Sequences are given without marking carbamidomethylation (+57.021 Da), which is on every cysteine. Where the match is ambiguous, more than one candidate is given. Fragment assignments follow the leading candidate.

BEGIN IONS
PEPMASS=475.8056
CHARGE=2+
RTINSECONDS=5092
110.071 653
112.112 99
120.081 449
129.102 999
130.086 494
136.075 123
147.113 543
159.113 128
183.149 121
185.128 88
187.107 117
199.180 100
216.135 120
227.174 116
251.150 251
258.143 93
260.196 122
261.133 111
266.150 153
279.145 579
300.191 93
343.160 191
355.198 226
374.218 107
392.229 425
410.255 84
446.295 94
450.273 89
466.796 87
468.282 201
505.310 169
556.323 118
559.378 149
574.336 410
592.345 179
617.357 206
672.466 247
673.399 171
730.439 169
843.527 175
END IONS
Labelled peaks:
147.11 y1
260.20 y2
446.30 y4
559.38 y5
672.47 y6
279.15 b2
392.23 b3
505.31 b4
592.35 b5
129.10 y1-H2O
130.09 y1-NH3
261.13 b2-H2O
374.22 b3-H2O
574.34 b5-H2O
673.40 b6-H2O
251.15 a2
466.80 prec-H2O++
159.11 SV-CO internal
187.11 SV internal
199.18 LL-CO internal
227.17 LL internal
300.19 LSV internal
110.07 immonium H
Proposed sequence: (fo)-LHLLSVLK (0.90)
Monoisotopic mass: 949.5961 Da
Explained intensity: 70%
Bond coverage: 6 of 7
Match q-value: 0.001
Protein's organism: Homo sapiens
Measured neutral mass: 949.597 Da
Order not shown by the fragments: L1-H2

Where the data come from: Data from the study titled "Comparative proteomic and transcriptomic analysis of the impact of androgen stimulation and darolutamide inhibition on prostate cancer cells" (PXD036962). Organism: Homo sapiens. Sample conditions: strain: VCaP; material: prostate cancer cell line. The digesting enzyme was trypsin. Instrument = Q Exactive Plus; fragmentation = HCD.